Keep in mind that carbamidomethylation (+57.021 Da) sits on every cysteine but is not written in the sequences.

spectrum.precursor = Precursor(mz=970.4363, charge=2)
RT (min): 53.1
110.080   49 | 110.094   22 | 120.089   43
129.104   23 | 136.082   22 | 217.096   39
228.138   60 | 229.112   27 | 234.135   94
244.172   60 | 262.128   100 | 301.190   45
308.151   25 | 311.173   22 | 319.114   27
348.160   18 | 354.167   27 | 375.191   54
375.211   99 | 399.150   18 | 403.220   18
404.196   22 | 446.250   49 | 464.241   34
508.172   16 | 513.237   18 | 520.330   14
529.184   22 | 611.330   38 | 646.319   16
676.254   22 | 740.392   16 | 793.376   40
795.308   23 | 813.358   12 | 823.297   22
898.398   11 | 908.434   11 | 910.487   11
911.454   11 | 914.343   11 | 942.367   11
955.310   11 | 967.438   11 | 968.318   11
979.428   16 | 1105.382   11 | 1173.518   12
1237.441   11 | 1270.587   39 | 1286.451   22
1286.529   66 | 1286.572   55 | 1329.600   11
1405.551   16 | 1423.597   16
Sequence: NFIAAHPMCGTEFYGPK
Probability: 99%
Next best: -
Mods: only the fixed ones
Molecular formula: C88H126N22O24S2
Error: -9.1 ppm
Matched intensity: 43%
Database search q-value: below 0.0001
Residues whose order the peaks leave open: N1-F2, P7-T11, P16-K17
Peak assignments:
129.10  y1-H2O
234.14  a2
244.17  y2
262.13  b2
301.19  y3
319.11  int. CGT
375.21  b3
446.25  b4
464.24  y4
513.24  b9-NH3++
611.33  y5
676.25  int. PMCGTE
740.39  y6
1286.57  y11
1329.60  b12
1423.60  y12

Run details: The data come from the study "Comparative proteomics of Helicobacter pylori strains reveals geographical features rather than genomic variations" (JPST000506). Sample conditions: organism: Helicobacter pylori. The peptides result from digestion with trypsin.